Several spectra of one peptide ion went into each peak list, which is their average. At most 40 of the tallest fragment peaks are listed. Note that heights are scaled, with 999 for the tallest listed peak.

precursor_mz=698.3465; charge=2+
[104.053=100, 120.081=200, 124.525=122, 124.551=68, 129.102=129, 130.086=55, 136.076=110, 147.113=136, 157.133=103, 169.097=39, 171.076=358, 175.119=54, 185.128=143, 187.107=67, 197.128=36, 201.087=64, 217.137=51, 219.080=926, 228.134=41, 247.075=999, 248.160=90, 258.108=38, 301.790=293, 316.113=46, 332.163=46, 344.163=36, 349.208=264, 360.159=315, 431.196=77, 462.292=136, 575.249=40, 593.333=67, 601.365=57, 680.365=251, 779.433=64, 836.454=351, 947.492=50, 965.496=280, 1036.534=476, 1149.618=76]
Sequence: DMIAEGVSMITTK (very high, 99%)
Mods: none
Chemical formula: C58H102N14O21S2
Matched intensity: 78%
Order not shown by the fragments: D1-M2
Explained peaks:
ion	m/z
y1	147.113
y2	248.160
y3	349.208
y4	462.292
y5	593.333
y6	680.365
y7	779.433
y8	836.454
y9	965.496
y10	1036.534
y11	1149.618
b2	247.075
b3	360.159
b4	431.196
y1-H2O	129.102
y1-NH3	130.086
y9-H2O	947.492
a2	219.080
a3	332.163
int IA-CO	157.133
int VS-H2O	169.097
int IA	185.128
int VS	187.107
int AE	201.087
int AEG	258.108
Imm-M	104.053

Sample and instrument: The sample was prepared from Escherichia coli. Which fragmentation method? HCD.